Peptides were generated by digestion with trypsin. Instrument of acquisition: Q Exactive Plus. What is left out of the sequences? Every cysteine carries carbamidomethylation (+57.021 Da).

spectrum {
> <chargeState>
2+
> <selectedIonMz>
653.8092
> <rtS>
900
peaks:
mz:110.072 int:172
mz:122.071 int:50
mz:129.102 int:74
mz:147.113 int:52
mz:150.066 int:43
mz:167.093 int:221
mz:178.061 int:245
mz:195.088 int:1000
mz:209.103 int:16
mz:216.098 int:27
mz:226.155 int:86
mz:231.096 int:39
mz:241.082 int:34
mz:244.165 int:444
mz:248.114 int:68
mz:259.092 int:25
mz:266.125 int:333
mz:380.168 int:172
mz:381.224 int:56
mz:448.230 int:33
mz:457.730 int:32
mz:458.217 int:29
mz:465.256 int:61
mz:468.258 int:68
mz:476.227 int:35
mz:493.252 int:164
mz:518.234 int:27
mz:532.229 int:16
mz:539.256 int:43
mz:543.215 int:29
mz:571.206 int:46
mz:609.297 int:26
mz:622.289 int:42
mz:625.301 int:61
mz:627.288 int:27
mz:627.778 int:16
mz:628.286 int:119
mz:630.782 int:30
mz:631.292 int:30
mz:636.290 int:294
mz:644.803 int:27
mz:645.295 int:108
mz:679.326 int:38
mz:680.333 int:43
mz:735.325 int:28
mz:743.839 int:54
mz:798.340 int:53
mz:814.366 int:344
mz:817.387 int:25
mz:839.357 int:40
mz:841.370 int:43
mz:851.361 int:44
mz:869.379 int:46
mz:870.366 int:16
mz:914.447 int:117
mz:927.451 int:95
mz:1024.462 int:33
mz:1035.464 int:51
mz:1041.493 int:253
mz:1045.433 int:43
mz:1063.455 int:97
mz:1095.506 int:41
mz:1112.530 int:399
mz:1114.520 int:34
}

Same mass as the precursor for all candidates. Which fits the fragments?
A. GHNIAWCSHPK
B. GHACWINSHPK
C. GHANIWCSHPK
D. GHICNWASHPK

GHANIWCSHPK, choice C. Ion types: b and y; matched: 14 for A, 12 for B, 18 for C and 10 for D.

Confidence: very strong, 99%
Identified fragments:
147.113	y1
244.165	y2
381.224	y3
468.258	y4
628.286	y5
814.366	y6
927.451	y7
1041.493	y8
1112.530	y9
625.301	y10++
195.088	b2
266.125	b3
380.168	b4
493.252	b5
679.326	b6
839.357	b7
1063.455	b9
532.229	b9++
129.102	y1-H2O
226.155	y2-H2O
1024.462	y8-NH3
1095.506	y9-NH3
248.114	b3-H2O
476.227	b5-NH3
1045.433	b9-H2O
167.093	a2
465.256	a5
1035.464	a9
644.803	precursor-H2O++
645.295	precursor-NH3++
209.103	HA internal
571.206	WCSH internal
110.072	imm. H